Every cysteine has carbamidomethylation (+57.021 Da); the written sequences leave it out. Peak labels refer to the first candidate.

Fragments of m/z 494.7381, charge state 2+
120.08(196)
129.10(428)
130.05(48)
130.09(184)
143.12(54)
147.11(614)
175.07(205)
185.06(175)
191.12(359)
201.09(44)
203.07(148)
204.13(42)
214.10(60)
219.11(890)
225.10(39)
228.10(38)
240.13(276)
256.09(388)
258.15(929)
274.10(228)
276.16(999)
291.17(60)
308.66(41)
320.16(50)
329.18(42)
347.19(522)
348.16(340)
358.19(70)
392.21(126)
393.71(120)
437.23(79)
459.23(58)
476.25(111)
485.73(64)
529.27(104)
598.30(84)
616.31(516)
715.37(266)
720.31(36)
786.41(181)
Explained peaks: y1 +K 147.11, y2 +G 204.13, y3 +S 291.17, y4 +T 392.21, y5 +H 529.27, y6 +S 616.31, y6^2 308.66, y7 +V 715.37, y7^2 358.19, y8 +A 786.41, y8^2 393.71, y9^2 +S 437.23, b2 +DS 203.07, b3 +A 274.10, y1-H2O 129.10, y1-NH3 130.09, y6-H2O 598.30, b2-H2O 185.06, b3-H2O 256.09, a2 175.07, precursor-H2O^2 485.73, int. SH 225.10, int. SAV-H2O 240.13, int. SAV 258.15
Interpretation: DSAVSHTSGK [very strong, 99%]
Theoretical neutral mass: 987.4621 Da
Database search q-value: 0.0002
From protein: Ferric-chelate reductase 1 (frrs1b, A0AC58IS14)
Protein's organism: Danio rerio

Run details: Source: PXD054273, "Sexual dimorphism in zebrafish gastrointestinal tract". The sample comes from Danio rerio. The sample: material: gastrointestinal tract. Proteins were proteolysed with trypsin. The instrument was Q Exactive HF, and the fragmentation method was HCD.